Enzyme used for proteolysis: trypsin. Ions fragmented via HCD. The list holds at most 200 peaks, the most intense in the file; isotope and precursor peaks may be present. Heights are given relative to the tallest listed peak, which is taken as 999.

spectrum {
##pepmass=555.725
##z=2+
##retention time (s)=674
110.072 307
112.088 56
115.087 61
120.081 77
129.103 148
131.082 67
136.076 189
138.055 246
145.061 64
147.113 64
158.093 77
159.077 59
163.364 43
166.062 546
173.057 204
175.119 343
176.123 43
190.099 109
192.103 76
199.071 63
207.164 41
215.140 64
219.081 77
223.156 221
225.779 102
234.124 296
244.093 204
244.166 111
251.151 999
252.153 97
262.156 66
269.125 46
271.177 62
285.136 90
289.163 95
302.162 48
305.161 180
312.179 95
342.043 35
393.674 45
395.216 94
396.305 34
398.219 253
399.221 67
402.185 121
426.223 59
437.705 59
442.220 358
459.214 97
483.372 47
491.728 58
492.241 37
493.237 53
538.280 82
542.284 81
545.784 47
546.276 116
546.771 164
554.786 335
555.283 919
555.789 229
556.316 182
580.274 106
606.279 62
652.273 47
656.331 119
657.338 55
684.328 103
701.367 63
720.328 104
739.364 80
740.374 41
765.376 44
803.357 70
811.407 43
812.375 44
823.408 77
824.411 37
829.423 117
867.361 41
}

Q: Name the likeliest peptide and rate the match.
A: DGAM(ox)NFM(ox)HR (99%)

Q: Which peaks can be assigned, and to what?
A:
y1	175.119
imm. H	110.072
b3	244.093
b2	173.057
y5-CH4SO	656.331
y5	720.328
y3	459.214
y2	312.179
y3-CH4SO	395.216
y4-CH4SO	542.284
imm. F	120.081
y1-NH3	158.093
a2	145.061
y4	606.279
imm. R-NH3	112.088
y5-CH4SO isotope	657.338
y1 isotope	176.123
y6	867.361

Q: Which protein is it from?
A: Catalase (CAT3, A0A3B6QCE4), residues 378 to 386 (shared; other genes: 3).

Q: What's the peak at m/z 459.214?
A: Peak m/z 459.214 -> y3: the last 3 residues (MHR), charge 1+.

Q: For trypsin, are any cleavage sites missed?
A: Count: 0.

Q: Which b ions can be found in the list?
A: b2 and b3.